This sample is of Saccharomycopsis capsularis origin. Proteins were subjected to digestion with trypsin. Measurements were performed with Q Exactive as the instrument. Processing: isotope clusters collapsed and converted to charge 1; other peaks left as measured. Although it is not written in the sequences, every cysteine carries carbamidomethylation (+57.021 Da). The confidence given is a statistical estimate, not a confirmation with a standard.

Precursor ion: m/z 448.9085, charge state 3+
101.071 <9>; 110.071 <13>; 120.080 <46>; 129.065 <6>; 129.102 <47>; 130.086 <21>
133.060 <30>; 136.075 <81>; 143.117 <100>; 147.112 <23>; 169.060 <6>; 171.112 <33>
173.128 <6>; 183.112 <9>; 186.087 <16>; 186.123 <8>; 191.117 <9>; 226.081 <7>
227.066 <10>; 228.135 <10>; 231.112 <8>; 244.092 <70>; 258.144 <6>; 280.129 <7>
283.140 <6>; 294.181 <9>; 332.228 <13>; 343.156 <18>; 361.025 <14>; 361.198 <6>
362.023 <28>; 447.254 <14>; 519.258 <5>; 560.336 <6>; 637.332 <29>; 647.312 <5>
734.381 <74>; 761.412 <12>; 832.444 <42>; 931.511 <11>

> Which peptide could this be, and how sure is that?
#1 AVDQVASNIDGKK (99%)

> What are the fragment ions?
y1 147.112
y3 332.228
y4 447.254
y5 560.336
y7 761.412
y8 832.444
y9 931.511
y12^2+ 637.332
b2 171.112
y1-18 129.102
y1-17 130.086
a2 143.117
a3 258.144
int. VDQ 343.156
Imm-Q 101.071

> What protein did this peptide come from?
CCT-beta (DASC09_006810, A0AAV5QFC1, Saccharomycopsis crataegensis), residues 414 to 426.

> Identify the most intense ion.
That's a2 at m/z 143.117, in other words the first 2 residues (AV), charge 1+, minus CO.

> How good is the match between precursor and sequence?
The mass error is -0.6 ppm, as the calculated m/z is 448.9088.